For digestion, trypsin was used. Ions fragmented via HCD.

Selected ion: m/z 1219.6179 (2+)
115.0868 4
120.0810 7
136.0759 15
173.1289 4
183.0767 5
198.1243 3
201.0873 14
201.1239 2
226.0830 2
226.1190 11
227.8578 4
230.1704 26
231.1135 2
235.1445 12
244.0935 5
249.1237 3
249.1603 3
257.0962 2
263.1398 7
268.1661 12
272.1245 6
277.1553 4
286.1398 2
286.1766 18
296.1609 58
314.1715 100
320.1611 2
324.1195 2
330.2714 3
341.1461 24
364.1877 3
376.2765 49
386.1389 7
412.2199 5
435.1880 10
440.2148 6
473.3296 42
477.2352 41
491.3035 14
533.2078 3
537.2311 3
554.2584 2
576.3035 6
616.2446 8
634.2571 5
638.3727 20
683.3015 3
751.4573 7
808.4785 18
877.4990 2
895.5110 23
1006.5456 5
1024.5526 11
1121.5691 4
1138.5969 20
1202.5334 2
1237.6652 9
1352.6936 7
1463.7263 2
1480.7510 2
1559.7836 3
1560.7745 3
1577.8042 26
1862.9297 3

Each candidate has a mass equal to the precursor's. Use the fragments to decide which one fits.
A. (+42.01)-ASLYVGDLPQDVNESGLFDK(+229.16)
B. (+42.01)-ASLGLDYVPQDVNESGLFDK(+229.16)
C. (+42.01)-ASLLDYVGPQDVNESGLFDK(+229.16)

The peptide is (+42.01)-ASLYVGDLPQDVNESGLFDK(+229.16) (A).

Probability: 99%
Peaks accounted for: 376.2765 (y_1) | 491.3035 (y_2) | 638.3727 (y_3) | 751.4573 (y_4) | 808.4785 (y_5) | 895.5110 (y_6) | 1024.5526 (y_7) | 1138.5969 (y_8) | 1237.6652 (y_9) | 1352.6936 (y_10) | 1480.7510 (y_11) | 1577.8042 (y_12) | 1862.9297 (y_15) | 201.0873 (b_2) | 314.1715 (b_3) | 477.2352 (b_4) | 576.3035 (b_5) | 877.4990 (y_6-H2O) | 1006.5456 (y_7-H2O) | 1121.5691 (y_8-NH3) | 1463.7263 (y_11-NH3) | 1559.7836 (y_12-H2O) | 1560.7745 (y_12-NH3) | 183.0767 (b_2-H2O) | 296.1609 (b_3-H2O) | 286.1766 (a_3) | 173.1289 (int. SL-CO) | 198.1243 (int. PQ-CO) | 201.1239 (int. SL) | 226.1190 (int. PQ) | 235.1445 (int. YV-CO) | 244.0935 (int. QD) | 249.1603 (int. LY-CO) | 263.1398 (int. YV) | 272.1245 (int. VGD) | 277.1553 (int. LY) | 286.1398 (int. GDL) | 320.1611 (int. YVG) | 341.1461 (int. PQD) | 364.1877 (int. SLY) | 435.1880 (int. YVGD) | 440.2148 (int. PQDV) | 554.2584 (int. PQDVN) | 683.3015 (int. PQDVNE) | 120.0810 (imm(F)) | 136.0759 (imm(Y)) | 230.1704 (tag ion)